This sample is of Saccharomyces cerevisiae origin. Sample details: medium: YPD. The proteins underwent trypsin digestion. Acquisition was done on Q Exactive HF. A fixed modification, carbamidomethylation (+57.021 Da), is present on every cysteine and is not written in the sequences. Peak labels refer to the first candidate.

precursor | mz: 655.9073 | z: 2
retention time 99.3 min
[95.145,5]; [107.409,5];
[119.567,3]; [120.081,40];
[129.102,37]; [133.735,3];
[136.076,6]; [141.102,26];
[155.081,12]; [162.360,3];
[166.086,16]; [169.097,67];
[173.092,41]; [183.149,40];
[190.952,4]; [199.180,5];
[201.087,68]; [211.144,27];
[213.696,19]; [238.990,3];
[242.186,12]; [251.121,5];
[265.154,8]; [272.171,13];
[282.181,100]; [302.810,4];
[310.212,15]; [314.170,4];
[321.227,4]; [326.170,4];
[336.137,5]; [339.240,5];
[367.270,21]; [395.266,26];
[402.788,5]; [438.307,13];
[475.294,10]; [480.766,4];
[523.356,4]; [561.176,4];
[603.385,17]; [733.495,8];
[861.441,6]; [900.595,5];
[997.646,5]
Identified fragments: y1 at 166.086, y2 at 265.154, y4 at 475.294, y5 at 603.385, y8 at 900.595, y9 at 997.646, b2 at 201.087, b3 at 314.170, a2 at 173.092, AIP internal at 282.181, PIV internal at 310.212, IKP internal at 339.240, IPAL internal at 395.266, KPIV internal at 438.307, PALIK internal at 523.356, immonium F at 120.081
Possible sequences: {"EAIPALIKPIVF": "firm, 99%"}
Mods: none
Calculated monoisotopic mass: 1309.8010 Da
Precursor mass error: -0.7 ppm
Explained intensity: 51%
Backbone bonds with an ion: 7 of 11
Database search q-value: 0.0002
Source protein: Aminopeptidase 2, mitochondrial (APE2, P32454)
Precursor neutral mass: 1309.800 Da
Specificity: one end was not made by the enzyme
Order taken from the database: E1-A2, A5-I7, P9-I10